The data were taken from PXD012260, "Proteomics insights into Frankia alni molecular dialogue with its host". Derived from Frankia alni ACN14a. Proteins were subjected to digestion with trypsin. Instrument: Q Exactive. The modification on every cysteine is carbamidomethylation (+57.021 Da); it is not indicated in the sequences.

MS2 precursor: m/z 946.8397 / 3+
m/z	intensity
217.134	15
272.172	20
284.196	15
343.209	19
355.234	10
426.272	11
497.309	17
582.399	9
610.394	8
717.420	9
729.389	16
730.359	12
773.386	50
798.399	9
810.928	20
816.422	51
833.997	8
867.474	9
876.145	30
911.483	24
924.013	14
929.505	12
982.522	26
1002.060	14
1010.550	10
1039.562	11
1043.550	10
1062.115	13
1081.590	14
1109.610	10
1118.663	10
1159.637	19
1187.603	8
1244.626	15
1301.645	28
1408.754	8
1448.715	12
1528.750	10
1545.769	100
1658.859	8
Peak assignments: y2 = 272.172, y3 = 343.209, y7 = 729.389, y8 = 816.422, y9 = 929.505, y10 = 1043.550, y12 = 1187.603, y13 = 1244.626, y14 = 1301.645, y15 = 1448.715, y16 = 1545.769, y16++ = 773.386, y17 = 1658.859, b3 = 284.196, b4 = 355.234, b5 = 426.272, b6 = 497.309, b7 = 610.394, b10 = 911.483, b11 = 982.522, b12 = 1081.590, y16-NH3 = 1528.750, a7 = 582.399
Potential peptides:
#1 AVLAAALDADAVVIPFGGGSNISGSLEAPR	0.99
Precursor mass error: +1.7 ppm
Explained intensity: 69%
Backbone bonds with an ion: 20 of 29
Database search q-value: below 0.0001
Protein: FAD-binding PCMH-type domain-containing protein (FRAAL2801, Q0RM07)
Neutral mass: 2837.497 Da
Order not fixed by the main ion series: A1-L3, D8-D10, G19-S20, G24-E27, P29-R30